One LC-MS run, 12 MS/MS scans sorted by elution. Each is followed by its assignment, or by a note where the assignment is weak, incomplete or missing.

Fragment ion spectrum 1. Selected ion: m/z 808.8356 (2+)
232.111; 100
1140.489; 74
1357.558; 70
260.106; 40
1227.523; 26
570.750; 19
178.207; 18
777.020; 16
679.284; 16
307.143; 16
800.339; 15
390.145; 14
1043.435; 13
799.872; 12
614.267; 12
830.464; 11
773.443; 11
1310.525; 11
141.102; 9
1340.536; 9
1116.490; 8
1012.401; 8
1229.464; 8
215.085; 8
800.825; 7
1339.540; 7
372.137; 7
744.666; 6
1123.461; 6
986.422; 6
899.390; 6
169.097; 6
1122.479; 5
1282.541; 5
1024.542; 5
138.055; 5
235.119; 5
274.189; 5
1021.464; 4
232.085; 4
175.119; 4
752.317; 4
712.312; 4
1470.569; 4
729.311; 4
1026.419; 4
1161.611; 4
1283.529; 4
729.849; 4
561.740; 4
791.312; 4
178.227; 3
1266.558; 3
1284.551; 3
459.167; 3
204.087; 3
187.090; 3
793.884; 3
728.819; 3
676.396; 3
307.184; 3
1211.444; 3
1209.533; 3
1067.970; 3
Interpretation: none found

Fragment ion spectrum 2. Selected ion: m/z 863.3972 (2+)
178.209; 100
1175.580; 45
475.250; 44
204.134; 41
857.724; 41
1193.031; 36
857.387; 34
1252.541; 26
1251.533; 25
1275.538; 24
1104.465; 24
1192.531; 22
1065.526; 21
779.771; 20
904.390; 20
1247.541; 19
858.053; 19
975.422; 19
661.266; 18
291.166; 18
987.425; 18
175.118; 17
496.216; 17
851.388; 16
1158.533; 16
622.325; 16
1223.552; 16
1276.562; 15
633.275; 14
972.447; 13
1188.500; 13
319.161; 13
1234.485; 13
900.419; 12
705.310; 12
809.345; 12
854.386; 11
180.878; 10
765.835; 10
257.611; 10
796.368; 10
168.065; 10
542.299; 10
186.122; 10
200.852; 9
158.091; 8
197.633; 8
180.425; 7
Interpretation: (-18.01)-ETSSHHSGVAEFPSSGK, probability 25%
Fragment assignments:
y2-H2O 186.122
y2 204.134
y3 291.166
y5 475.250
y6 622.325
a6 633.275
b6 661.266
p-H2O++ 854.386
b9 904.390
b10 975.422
y11 1065.526
b11 1104.465
b12 1251.533
b12 13C 1252.541

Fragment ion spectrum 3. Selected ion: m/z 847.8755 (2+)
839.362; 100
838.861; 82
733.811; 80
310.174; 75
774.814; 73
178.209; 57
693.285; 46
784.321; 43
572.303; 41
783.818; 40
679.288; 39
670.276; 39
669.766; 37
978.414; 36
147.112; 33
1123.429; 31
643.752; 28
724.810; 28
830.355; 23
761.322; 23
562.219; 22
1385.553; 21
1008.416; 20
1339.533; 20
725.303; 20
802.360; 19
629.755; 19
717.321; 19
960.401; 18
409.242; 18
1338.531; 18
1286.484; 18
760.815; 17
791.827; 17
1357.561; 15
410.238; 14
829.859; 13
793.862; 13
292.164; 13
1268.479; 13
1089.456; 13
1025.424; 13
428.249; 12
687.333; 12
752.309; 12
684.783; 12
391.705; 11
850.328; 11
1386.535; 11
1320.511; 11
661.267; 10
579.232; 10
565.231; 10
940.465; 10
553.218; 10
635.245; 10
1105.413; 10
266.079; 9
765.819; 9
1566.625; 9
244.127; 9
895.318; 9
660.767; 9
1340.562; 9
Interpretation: LDKAC(+57.02)EPGVDYVYK, carrying a calcium ion in place of two protons (+37.947 Da) at an undetermined site, probability 90%
Fragment assignments:
y1 147.112
internal-DK 244.127
y2-H2O 292.164
y2 310.174
y3 409.242
b4-H2O 410.238
b4 428.249
b10-H2O++ 553.218
b10++ 562.219
y4 572.303
b11-NH3++ 635.245
b11++ 643.752
y11-H2O++ 660.767
y11-H2O++ 13C 661.267
y11++ 669.766
y5 687.333
b12++ 693.285
y12-H2O++ 724.810
y12-NH3++ 725.303
y12++ 733.811
b13-H2O++ 765.819
b13++ 774.814
p-H2O++ 838.861
p-NH3++ 839.362
y8 940.465
b9 1008.416
y9-H2O 1089.456
b10-H2O 1105.413
b10 1123.429
b11-H2O 1268.479
b11 1286.484
y11-H2O 1320.511
y11 1338.531
y11 13C 1339.533
a12 1357.561
b12 1385.553

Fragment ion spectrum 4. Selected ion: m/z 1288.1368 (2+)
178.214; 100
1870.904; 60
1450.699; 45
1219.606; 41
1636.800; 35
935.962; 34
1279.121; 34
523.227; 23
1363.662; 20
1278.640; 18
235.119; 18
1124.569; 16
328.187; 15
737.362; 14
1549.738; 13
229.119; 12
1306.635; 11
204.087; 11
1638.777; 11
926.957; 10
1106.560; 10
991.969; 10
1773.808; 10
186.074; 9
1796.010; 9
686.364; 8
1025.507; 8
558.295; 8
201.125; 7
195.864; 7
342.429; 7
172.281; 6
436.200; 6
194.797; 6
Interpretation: EVVFTQPHSVSGSPGQTVTISC(+57.02)TR at M+1, probability 99%
Molecular formula: C109H176N32O38S; Calculated monoisotopic mass: 2573.2544 Da
Fragment assignments:
a2 201.125
b2 229.119
internal-PH 235.119
b3 328.187
y3 436.200
y4 523.227
b5-H2O 558.295
y6 737.362
y18-H2O++ 926.957
y18++ 935.962
b9 1025.507
b10-H2O 1106.560
b10 1124.569
y11 1219.606
p-H2O++ 1278.640
p-NH3++ 1279.121
y12 1306.635
y13 1363.662
y14 1450.699
y16 1636.800
y18 1870.904

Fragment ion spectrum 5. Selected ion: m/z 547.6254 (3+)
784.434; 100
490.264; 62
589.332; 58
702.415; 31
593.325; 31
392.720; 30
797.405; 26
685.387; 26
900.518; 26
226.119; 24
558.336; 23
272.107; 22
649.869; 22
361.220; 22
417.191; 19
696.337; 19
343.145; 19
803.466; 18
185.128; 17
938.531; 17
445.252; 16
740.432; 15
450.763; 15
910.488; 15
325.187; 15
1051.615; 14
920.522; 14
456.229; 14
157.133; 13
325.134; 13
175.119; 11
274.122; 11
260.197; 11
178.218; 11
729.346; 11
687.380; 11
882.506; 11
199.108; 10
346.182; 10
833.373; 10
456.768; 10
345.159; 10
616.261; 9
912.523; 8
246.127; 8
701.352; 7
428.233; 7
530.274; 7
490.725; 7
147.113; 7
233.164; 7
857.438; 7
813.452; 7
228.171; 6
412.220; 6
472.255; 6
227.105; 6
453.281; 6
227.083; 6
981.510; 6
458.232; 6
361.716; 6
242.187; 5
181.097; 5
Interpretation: C(+39.99)KALC(+57.02)LKPELVNGR, probability 35% / C(+39.99)KALC(+57.02)LKPEIVNGR, probability 35%
Mass alone cannot separate the I and L versions.
Fragment assignments (best match):
internal-AL-CO 157.133
y1 175.119
internal-AL 185.128
internal-PE-CO 199.108
internal-PE 227.105
internal-LK 242.187
internal-LC(+57.02)-CO 246.127
b2 272.107
internal-LC(+57.02) 274.122
b3-H2O 325.134
b3 343.145
internal-ALC(+57.02) 345.159
y3 346.182
y7++ 392.720
a4 428.233
y4 445.252
b4 456.229
y8++ 456.768
y5 558.336
y10++ 593.325
b5 616.261
y11++ 649.869
y12++ 685.387
y6 687.380
a6 701.352
b6 729.346
y13-H2O++ 740.432
y7 784.434
b7 857.438
y8 912.523

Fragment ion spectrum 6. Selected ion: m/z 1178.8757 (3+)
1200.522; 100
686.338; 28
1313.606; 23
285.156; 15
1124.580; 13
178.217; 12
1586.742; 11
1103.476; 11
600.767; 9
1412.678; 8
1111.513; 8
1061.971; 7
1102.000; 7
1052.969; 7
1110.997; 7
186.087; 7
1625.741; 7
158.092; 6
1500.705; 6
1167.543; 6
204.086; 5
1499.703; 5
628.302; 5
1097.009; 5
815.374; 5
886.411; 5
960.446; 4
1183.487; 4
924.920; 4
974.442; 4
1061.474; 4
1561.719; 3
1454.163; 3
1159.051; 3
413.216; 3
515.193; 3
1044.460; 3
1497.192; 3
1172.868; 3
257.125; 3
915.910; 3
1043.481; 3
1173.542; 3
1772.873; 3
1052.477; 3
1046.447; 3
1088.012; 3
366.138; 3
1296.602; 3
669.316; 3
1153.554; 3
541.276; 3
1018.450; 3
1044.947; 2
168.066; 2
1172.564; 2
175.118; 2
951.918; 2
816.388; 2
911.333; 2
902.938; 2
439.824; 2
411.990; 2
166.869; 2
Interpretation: NAVQQSPKRDPC(+57.02)GC(+57.02)YSVSSVLPGC(+57.02)AEPWNNR at M+1, probability 99%
Molecular formula: C147H229N47O49S3; Calculated monoisotopic mass: 3532.6034 Da
Fragment assignments:
a2 158.092
y1 175.118
b2 186.087
internal-QQ 257.125
b3 285.156
b4 413.216
internal-PGC(+57.02)AE 515.193
b5 541.276
y10++ 600.767
b6 628.302
y5-NH3 669.316
y5 686.338
y6 815.374
y7 886.411
b16-H2O++ 915.910
b16++ 924.920
b17++ 974.442
y8 1046.447
b19-H2O++ 1052.477
b19-NH3++ 1052.969
b19++ 1061.474
b19++ 13C 1061.971
b20-H2O++ 1102.000
y9 1103.476
b20++ 1110.997
b10 1124.580
b21-NH3++ 1159.051
b21++ 1167.543
p-NH3+++ 1172.868
y10-NH3 1183.487
y10 1200.522
y11-NH3 1296.602
y11 1313.606
y12 1412.678
y26++ 1497.192
y13 1499.703
y13 13C 1500.705
y14 1586.742

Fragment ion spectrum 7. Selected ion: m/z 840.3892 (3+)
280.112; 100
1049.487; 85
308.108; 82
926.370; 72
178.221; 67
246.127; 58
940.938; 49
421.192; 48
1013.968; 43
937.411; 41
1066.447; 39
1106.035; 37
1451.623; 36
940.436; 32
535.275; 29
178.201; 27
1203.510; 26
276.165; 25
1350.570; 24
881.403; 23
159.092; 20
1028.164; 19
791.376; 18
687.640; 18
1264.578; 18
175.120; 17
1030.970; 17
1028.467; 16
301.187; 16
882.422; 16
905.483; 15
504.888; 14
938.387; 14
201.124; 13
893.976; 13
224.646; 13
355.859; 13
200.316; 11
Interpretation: C(+57.02)FLAFTQAKTFHEASEDC(+57.02)ISR at M+1, probability 99%
Molecular formula: C109H164N30O35S2; Calculated monoisotopic mass: 2517.1417 Da
Fragment assignments:
y1 175.120
internal-IS 201.124
a2 280.112
internal-AKT 301.187
b2 308.108
b3 421.192
y4 535.275
b13++ 791.376
y15-NH3++ 881.403
y8 937.411
y16++ 940.436
y16++ 13C 940.938
y17++ 1013.968
y18++ 1049.487
y9 1066.447
y19++ 1106.035
y10 1203.510
y11 1350.570
y12 1451.623

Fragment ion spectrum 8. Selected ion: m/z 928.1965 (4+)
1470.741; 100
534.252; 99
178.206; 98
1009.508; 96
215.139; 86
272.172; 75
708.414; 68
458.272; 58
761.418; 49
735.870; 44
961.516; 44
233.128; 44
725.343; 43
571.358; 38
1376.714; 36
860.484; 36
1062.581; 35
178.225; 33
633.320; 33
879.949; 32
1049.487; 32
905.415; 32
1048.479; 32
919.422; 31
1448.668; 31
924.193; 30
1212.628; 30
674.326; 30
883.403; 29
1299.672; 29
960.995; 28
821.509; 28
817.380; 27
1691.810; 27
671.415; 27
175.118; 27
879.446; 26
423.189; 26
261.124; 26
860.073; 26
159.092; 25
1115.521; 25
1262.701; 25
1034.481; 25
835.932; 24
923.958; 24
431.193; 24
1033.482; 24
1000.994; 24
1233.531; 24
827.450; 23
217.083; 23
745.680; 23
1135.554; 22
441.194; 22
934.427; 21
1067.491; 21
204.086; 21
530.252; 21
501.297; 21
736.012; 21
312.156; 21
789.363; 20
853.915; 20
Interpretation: ELSEAEQATRTM(+15.99)EAQPYSTVGNSNNYLHLSVPR at M+1, probability 90%
Molecular formula: C156H246N46O57S; Calculated monoisotopic mass: 3707.7486 Da
Fragment assignments:
y1 175.118
a2 215.139
y2 272.172
b3-H2O 312.156
b4-H2O 441.194
y4 458.272
b5 530.252
y5 571.358
y6 708.414
y13++ 735.870
y7 821.509
y15++ 835.932
y16++ 879.446
y16++ 13C 879.949
y17++ 960.995
y18-NH3++ 1000.994
y18++ 1009.508
b10 1115.521
y10 1212.628
y11 1299.672
y13 1470.741

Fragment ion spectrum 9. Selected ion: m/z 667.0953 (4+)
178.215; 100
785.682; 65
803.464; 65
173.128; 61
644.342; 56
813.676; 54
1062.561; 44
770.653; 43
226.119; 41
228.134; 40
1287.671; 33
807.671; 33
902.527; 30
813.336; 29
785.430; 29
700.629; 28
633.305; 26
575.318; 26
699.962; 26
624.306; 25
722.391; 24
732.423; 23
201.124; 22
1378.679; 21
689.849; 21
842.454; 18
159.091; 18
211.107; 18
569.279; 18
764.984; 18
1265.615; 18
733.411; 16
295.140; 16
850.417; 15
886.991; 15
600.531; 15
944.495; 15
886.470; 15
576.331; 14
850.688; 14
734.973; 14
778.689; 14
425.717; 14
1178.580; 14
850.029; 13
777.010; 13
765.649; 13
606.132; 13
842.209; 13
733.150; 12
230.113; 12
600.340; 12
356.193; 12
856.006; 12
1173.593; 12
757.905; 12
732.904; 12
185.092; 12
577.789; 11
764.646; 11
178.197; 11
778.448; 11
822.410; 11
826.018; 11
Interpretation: SIT(-18.01)C(+57.02)IHGVWTQLPQC(+57.02)VATDQLKK, probability 30%
Fragment assignments:
imm W 159.091
a2 173.128
b2 201.124
b8++ 425.717
b10++ 569.279
b11-H2O++ 624.306
b11++ 633.305
y11++ 644.342
b12++ 689.849
y6 732.423
y7 803.464
y21+++ 822.410
b8 850.417
y8 902.527
y9 1062.561
y10-NH3 1173.593
b11 1265.615
y11 1287.671
b12 1378.679

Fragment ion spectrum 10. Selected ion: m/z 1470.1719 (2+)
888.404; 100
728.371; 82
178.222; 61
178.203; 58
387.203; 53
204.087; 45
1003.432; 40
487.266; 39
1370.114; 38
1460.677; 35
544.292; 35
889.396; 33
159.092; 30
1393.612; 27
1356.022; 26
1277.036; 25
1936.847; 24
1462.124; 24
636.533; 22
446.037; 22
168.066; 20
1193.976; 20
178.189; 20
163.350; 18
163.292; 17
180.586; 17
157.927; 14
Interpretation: SIWLSQMSC(+57.02)SGREATLQDC(+57.02)PSGPWGK at M+1, probability 90%
Molecular formula: C124H192N36O41S3; Calculated monoisotopic mass: 2937.3208 Da
Fragment assignments:
imm W 159.092
b3 387.203
y4 487.266
y5 544.292
y7 728.371
y8 888.404
y9 1003.432

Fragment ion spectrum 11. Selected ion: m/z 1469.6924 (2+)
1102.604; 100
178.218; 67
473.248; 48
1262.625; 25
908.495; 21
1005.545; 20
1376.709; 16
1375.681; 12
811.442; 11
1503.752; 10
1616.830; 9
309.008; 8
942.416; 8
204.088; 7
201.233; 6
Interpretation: WDPEVTC(+57.02)SM(+15.99)AQIQLC(+57.02)PPPPQIPNSR at M+1, probability 60% / W(+15.99)DPEVTC(+57.02)SMAQIQLC(+57.02)PPPPQIPNSR at M+1, probability 25%
Positional isomers that this scan does not fully resolve.
Organism: Macaca mulatta
Fragment assignments (best match):
y4 473.248
y7 811.442
y8 908.495
y9 1005.545
y10 1102.604
y11 1262.625
y13 1503.752
y14 1616.830

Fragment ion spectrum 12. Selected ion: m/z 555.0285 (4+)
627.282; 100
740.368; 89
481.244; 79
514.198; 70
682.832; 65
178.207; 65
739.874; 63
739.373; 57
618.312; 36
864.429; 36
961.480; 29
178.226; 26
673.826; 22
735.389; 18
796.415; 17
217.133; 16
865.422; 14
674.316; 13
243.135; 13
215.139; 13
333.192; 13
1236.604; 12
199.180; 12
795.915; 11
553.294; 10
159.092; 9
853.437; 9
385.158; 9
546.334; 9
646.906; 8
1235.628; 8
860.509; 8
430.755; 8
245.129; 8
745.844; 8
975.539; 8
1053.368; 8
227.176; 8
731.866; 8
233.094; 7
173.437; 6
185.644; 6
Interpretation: M(+15.99)GPT(-18.01)ELLIEMEDWKGDKVK, probability 60% / M(+15.99)GPTE(-18.01)LLIEMEDWKGDKVK, probability 20%
Positional isomers that this scan does not fully resolve.
Fragment assignments (best match):
imm W 159.092
internal-LL-CO 199.180
internal-EL-CO 215.139
internal-LL 227.176
internal-EL 243.135
b4 385.158
y7++ 430.755
b5 514.198
y5 546.334
y10++ 618.312
b6 627.282
y11-H2O++ 673.826
y11-NH3++ 674.316
y11++ 682.832
y12++ 739.373
y12++ 13C 739.874
b7 740.368
y13++ 795.915
y13++ 13C 796.415
b8 853.437
y7 860.509
y8 975.539
y10 1235.628

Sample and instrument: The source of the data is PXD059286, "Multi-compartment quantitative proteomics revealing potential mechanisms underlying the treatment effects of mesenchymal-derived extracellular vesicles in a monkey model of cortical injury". Taxonomy: Macaca mulatta. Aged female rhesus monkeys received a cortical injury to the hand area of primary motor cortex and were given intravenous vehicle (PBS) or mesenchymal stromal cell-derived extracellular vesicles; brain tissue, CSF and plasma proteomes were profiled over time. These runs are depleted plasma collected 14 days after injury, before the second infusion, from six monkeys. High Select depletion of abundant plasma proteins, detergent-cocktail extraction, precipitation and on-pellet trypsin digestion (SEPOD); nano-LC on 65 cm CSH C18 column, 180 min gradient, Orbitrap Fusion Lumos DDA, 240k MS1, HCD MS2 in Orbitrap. Sample details: material: depleted plasma; health: cortical injury of primary motor cortex; time: 14 days after injury (before second infusion). The protease used was trypsin. Which instrument and fragmentation? Orbitrap Fusion Lumos and HCD.